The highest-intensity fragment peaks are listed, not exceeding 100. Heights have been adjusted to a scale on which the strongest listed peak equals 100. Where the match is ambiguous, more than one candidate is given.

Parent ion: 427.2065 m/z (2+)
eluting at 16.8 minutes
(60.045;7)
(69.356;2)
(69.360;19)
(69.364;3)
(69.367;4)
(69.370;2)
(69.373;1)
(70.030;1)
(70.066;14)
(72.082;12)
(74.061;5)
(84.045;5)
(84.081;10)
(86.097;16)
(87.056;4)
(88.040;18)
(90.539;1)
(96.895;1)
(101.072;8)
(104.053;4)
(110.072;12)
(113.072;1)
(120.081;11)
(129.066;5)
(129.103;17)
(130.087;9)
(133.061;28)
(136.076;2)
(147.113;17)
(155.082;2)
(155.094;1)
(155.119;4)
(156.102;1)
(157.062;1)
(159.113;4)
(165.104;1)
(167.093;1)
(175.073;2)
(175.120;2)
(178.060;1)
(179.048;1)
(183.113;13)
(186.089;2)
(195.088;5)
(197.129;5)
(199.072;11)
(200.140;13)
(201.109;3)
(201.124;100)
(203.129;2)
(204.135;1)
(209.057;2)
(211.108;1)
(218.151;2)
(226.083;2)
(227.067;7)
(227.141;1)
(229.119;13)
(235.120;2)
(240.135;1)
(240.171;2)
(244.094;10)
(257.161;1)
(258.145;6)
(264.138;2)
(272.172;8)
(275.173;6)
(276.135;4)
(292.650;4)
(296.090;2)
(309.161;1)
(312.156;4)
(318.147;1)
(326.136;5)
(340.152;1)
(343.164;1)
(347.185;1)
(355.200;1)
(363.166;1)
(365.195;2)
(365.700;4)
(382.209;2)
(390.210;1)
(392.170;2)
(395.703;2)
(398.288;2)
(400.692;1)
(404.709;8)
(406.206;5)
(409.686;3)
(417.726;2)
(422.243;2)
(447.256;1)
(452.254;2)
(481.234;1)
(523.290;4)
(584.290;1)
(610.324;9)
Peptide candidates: {"DQSTFQK": 0.95}
PTMs: none | Monoisotopic mass: 852.3977 Da | Precursor error: +0.8 ppm | Share of listed intensity explained: 27% | Cleavages seen: 5 of 6 | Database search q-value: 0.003 | Protein match: FAST kinase domain-containing protein 4 (Tbrg4, Q91YM4) | Precursor neutral mass: 852.398 Da
Assignments: 147.113 [y1] | 275.173 [y2] | 422.243 [y3] | 523.290 [y4] | 610.324 [y5] | 244.094 [b2] | 129.103 [y1-H2O] | 130.087 [y1-NH3] | 257.161 [y2-H2O] | 258.145 [y2-NH3] | 226.083 [b2-H2O] | 227.067 [b2-NH3] | 88.040 [a1] | 60.045 [imm. S] | 74.061 [imm. T] | 84.045 [imm. Q-NH3] | 84.081 [imm. K-NH3] | 101.072 [imm. Q] | 120.081 [imm. F]

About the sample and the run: The sample comes from Mus musculus. The sample: material: primary hepatocytes; genotype: liver-specific Cluh knockout. The protein sample was treated with trypsin for digestion. The peptide ions were fragmented by HCD; the mass spectrometer was Q Exactive.